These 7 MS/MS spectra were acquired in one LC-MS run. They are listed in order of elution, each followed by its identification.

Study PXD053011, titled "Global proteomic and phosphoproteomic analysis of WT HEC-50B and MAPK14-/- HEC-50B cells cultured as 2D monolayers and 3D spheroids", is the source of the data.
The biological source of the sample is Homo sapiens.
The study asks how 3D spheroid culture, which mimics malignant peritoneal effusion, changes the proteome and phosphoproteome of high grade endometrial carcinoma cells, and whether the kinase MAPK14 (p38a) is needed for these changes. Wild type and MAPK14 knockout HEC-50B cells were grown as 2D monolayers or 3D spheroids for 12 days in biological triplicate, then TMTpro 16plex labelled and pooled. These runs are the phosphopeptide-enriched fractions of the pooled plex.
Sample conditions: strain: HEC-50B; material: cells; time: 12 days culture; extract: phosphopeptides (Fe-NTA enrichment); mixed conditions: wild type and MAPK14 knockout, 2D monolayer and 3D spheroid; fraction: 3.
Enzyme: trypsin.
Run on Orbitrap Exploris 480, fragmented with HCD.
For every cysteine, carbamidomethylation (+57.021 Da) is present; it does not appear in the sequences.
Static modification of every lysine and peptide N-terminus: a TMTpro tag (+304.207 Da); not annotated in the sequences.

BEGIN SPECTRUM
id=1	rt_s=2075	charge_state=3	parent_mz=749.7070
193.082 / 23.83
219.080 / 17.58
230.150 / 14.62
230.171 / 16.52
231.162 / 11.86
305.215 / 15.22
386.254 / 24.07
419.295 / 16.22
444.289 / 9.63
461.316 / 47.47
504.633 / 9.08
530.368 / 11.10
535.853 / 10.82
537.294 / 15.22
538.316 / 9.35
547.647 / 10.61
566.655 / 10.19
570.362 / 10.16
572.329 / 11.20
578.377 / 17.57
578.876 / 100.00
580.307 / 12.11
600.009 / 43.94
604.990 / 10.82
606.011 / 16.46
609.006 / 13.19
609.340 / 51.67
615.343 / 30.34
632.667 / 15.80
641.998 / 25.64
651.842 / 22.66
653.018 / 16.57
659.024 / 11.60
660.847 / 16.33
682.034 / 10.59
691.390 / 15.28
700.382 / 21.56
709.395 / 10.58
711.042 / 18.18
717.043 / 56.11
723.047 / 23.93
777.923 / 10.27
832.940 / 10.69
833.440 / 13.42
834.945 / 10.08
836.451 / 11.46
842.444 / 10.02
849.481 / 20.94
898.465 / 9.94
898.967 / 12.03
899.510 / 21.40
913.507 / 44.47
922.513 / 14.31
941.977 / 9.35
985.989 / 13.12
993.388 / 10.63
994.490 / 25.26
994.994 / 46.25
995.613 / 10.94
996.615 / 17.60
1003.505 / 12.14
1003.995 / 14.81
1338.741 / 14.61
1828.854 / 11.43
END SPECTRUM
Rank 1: RPPKS(ph)PEEEGQMSS (0.90)
Protein match: Serine/arginine-rich splicing factor 8 (SRSF8, Q9BRL6)
Measured neutral mass: 2246.099 Da
Annotation: {"193.082": "y2", "231.162": "b1^2", "305.215": "cleaved tag", "461.316": "b1", "535.853": "b4-NH3^2", "578.876": "b5-H3PO4^2", "717.043": "prec-H3PO4^3", "849.481": "b10-H3PO4^2", "898.465": "b10^2", "898.967": "b10^2 13C", "913.507": "b11-H3PO4^2", "993.388": "y9"}

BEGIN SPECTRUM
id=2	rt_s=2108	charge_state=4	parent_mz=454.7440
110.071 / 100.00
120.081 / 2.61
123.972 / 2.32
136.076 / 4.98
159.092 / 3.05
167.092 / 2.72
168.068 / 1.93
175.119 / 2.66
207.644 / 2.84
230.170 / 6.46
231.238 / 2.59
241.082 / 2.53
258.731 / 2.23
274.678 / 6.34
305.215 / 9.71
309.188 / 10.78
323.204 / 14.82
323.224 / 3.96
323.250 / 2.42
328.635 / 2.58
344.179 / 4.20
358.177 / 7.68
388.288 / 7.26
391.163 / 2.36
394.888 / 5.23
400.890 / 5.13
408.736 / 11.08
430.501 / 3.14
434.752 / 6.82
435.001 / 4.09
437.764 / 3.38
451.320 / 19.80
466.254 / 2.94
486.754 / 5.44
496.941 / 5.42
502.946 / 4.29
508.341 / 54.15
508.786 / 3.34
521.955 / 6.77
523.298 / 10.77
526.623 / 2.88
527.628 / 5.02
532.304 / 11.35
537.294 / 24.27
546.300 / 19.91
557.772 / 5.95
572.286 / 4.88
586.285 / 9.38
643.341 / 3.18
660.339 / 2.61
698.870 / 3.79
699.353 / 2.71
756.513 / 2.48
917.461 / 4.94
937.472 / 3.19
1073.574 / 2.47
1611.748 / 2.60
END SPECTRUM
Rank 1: SRS(ph)WVGGGHGK (0.90); or S(ph)RSWVGGGHGK (0.10)
Positional isomers that this scan does not fully resolve.
Protein match: Protein CLEC16A (CLEC16A, Q2KHT3)
Measured neutral mass: 1814.947 Da
Annotation (first sequence): {"110.071": "imm H", "159.092": "imm W", "274.678": "b2^2", "305.215": "cleaved tag", "309.188": "b3-H3PO4^2", "323.204": "y3^2", "358.177": "b3^2", "408.736": "y6^2", "451.320": "y1", "508.341": "y2", "508.786": "b7-H3PO4^2", "537.294": "b8-H3PO4^2", "557.772": "b7^2", "586.285": "b8^2", "1073.574": "b8-H3PO4"}

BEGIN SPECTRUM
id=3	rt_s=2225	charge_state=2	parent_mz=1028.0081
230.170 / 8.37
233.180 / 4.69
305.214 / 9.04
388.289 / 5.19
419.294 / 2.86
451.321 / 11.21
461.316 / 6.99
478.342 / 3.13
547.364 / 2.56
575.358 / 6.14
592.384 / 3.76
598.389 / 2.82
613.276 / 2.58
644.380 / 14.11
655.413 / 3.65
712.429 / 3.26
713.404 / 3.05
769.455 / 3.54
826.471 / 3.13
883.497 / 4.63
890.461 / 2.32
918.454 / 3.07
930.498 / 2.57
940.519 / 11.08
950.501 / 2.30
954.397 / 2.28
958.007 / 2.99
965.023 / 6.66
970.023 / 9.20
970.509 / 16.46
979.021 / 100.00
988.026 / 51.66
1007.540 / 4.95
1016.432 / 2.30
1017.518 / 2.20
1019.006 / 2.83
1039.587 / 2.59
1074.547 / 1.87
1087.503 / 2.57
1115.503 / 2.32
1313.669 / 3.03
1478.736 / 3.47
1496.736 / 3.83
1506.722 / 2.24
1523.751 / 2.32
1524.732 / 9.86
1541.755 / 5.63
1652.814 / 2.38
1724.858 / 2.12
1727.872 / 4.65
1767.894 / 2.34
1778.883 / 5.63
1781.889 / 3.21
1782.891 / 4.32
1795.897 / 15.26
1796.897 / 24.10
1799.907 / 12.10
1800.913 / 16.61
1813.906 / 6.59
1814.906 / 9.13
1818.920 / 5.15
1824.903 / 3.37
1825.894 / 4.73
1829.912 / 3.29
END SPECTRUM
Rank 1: RNS(ph)CNVGGGGGGFK (0.99)
Protein match: 7SK snRNA methylphosphate capping enzyme (MEPCE, Q7L2J0)
Measured neutral mass: 2054.002 Da
Annotation: {"305.214": "cleaved tag", "451.321": "y1", "461.316": "b1", "547.364": "a2", "575.358": "b2", "598.389": "y2", "644.380": "b3-H3PO4", "655.413": "y3", "712.429": "y4", "769.455": "y5", "826.471": "y6", "883.497": "y7", "918.454": "b5-H3PO4", "940.519": "y8", "979.021": "prec-H3PO4^2", "1016.432": "b5", "1017.518": "b6-H3PO4", "1019.006": "prec-H2O^2", "1039.587": "y9", "1074.547": "b7-H3PO4", "1087.503": "a6", "1115.503": "b6", "1313.669": "y11", "1496.736": "y13-H3PO4", "1506.722": "b13-H3PO4"}

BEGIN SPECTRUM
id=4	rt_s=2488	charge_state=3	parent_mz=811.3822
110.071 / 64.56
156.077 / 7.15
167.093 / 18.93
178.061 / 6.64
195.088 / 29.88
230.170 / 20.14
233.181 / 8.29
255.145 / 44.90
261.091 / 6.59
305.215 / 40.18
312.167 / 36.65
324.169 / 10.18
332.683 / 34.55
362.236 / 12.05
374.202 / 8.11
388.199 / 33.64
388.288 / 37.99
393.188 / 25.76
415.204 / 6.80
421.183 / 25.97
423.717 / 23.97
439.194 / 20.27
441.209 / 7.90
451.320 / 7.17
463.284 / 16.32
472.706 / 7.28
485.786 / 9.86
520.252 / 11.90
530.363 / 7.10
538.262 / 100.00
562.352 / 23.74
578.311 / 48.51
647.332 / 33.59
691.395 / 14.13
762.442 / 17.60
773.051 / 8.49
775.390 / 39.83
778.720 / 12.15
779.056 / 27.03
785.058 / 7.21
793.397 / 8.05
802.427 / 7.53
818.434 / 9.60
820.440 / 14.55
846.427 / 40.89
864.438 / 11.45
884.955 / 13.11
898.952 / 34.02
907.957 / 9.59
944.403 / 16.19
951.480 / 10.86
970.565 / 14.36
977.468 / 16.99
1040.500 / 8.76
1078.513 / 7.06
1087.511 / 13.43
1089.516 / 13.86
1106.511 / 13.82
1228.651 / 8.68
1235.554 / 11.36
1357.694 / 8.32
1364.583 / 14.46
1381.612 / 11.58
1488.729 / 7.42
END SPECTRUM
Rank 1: GTDS(ph)QAMEEEKPEGHV (0.99)
Protein match: Peptidyl-prolyl cis-trans isomerase FKBP5 (FKBP5, Q13451)
Measured neutral mass: 2431.125 Da
Annotation: {"110.071": "imm H", "167.093": "internal GH-CO", "195.088": "internal GH", "255.145": "y2", "261.091": "internal ME", "305.215": "cleaved tag", "312.167": "y3", "362.236": "b1", "421.183": "internal PEGH", "441.209": "y4", "463.284": "b2", "485.786": "y6^2", "520.252": "y5-H2O", "530.363": "internal KP", "538.262": "y5", "562.352": "internal EK", "578.311": "b3", "647.332": "b4-H3PO4", "691.395": "internal EEK", "775.390": "b5-H3PO4", "778.720": "prec-H3PO4^3", "779.056": "prec-H3PO4^3 13C", "820.440": "internal EEEK", "846.427": "b6-H3PO4", "898.952": "b11-H3PO4^2", "944.403": "b6", "970.565": "y6", "977.468": "b7-H3PO4", "1106.511": "b8-H3PO4", "1228.651": "y8", "1235.554": "b9-H3PO4", "1357.694": "y9", "1488.729": "y10"}

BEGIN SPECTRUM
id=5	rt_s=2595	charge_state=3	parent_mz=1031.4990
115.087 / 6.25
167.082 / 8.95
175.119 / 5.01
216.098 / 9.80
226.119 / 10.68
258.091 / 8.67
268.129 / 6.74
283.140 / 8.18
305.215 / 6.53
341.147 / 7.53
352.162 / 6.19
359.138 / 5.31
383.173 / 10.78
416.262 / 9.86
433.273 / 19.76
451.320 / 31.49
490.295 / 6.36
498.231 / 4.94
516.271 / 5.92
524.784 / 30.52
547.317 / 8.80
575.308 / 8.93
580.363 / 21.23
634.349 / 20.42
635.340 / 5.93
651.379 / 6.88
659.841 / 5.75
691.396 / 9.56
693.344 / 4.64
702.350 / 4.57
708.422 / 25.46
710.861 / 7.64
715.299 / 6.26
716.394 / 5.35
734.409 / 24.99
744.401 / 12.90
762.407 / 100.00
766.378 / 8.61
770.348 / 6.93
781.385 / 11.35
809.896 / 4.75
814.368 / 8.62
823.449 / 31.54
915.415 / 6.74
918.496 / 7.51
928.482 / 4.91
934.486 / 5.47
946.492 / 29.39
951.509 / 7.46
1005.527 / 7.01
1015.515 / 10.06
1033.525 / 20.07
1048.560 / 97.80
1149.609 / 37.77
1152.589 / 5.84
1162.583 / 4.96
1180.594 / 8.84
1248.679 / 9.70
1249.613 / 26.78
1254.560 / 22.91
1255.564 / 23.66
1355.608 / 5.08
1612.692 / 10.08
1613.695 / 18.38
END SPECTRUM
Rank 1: QGGSQPSSFS(ph)PGQSQVTPQDQEK (0.99)
Protein match: Cleavage stimulation factor subunit 2 tau variant (CSTF2T, Q9H0L4)
Measured neutral mass: 3091.475 Da
Annotation: {"216.098": "internal SQ", "226.119": "internal QP", "283.140": "internal PGQ", "305.215": "cleaved tag", "341.147": "internal PQD", "433.273": "b1", "451.320": "y1", "490.295": "b2", "498.231": "internal PGQSQ", "516.271": "y6-NH3^2", "524.784": "y6^2", "547.317": "b3", "575.308": "y7^2", "580.363": "y2", "634.349": "b4", "691.396": "y3-NH3", "708.422": "y3", "734.409": "a5", "744.401": "b5-H2O", "762.407": "b5", "823.449": "y4", "918.496": "a7", "928.482": "b7-H2O", "934.486": "y5-NH3", "946.492": "b7", "951.509": "y5", "1005.527": "a8", "1015.515": "b8-H2O", "1033.525": "b8", "1048.560": "y6", "1149.609": "y7", "1162.583": "b9-H2O", "1180.594": "b9", "1248.679": "y8", "1249.613": "b10-H3PO4", "1612.692": "b13-NH3", "1613.695": "b13-NH3 13C"}

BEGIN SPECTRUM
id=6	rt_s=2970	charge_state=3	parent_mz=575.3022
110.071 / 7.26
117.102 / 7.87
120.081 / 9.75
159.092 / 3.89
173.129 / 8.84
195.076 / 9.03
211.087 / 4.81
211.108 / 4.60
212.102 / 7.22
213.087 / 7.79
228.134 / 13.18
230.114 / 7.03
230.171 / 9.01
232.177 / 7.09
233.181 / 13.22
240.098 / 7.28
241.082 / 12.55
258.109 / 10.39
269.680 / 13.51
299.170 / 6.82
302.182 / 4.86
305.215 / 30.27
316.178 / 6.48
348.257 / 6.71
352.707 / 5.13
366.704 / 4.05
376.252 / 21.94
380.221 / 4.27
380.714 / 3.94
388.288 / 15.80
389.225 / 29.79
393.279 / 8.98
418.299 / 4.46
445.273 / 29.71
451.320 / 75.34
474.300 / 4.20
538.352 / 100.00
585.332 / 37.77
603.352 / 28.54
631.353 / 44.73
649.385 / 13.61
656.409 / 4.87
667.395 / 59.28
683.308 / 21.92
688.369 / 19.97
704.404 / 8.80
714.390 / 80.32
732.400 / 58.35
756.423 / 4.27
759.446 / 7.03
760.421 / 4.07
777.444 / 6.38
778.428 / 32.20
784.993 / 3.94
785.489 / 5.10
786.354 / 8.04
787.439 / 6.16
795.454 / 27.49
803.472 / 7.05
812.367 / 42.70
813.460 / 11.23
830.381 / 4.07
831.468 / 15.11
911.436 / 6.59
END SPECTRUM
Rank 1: AS(ph)WTVQESK (0.99)
Protein match: E3 ubiquitin-protein ligase RNF213 (RNF213, Q63HN8)
Measured neutral mass: 1722.885 Da
Annotation: {"159.092": "imm W", "228.134": "internal VQ", "230.114": "internal QE-CO", "240.098": "internal QE-H2O", "258.109": "internal QE", "269.680": "y2^2", "305.215": "cleaved tag", "348.257": "a1", "376.252": "b1", "389.225": "y4-H2O^2", "445.273": "b2-H3PO4", "451.320": "y1", "538.352": "y2", "631.353": "b3-H3PO4", "649.385": "y3-H2O", "667.395": "y3", "732.400": "b4-H3PO4", "777.444": "y4-H2O", "778.428": "y4-NH3", "795.454": "y4", "812.367": "b4-H2O", "830.381": "b4", "831.468": "b5-H3PO4", "911.436": "b5-H2O"}

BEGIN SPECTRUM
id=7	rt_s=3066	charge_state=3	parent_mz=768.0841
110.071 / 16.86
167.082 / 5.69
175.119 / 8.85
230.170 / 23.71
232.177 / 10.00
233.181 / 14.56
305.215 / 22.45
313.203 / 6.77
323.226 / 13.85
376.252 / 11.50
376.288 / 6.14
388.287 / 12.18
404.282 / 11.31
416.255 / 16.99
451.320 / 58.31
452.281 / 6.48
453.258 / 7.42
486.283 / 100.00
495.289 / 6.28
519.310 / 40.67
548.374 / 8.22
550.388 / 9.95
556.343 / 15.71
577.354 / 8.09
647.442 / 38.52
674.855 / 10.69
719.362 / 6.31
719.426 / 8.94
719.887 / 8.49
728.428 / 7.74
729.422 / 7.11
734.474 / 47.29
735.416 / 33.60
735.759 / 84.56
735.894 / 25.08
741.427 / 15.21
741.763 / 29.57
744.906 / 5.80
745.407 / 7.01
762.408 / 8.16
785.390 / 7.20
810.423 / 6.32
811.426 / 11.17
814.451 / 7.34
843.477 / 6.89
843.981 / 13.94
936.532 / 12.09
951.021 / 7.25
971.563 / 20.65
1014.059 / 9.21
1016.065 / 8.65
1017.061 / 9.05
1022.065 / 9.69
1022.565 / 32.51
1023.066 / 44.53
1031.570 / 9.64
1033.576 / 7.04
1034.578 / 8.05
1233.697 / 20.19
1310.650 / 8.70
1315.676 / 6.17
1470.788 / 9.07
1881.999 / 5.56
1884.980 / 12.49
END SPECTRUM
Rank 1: VDVGRAS(ph)PLSSDSPVK (0.98)
Protein match: C2 domain-containing protein 2 (C2CD2, Q9Y426)
Measured neutral mass: 2301.230 Da
Annotation: {"305.215": "cleaved tag", "376.288": "a1", "404.282": "b1", "416.255": "b5^2", "451.320": "y1", "486.283": "b7-H3PO4^2", "519.310": "b2", "550.388": "y2", "647.442": "y3", "674.855": "b10-H2O^2", "734.474": "y4", "735.416": "prec-H3PO4^3", "735.894": "b12-H3PO4^2", "762.408": "prec-NH3^3", "843.477": "y14-H3PO4^2", "843.981": "y14-H3PO4^2 13C", "936.532": "y6", "971.563": "b7-H3PO4", "1233.697": "y9", "1470.788": "b12-H3PO4"}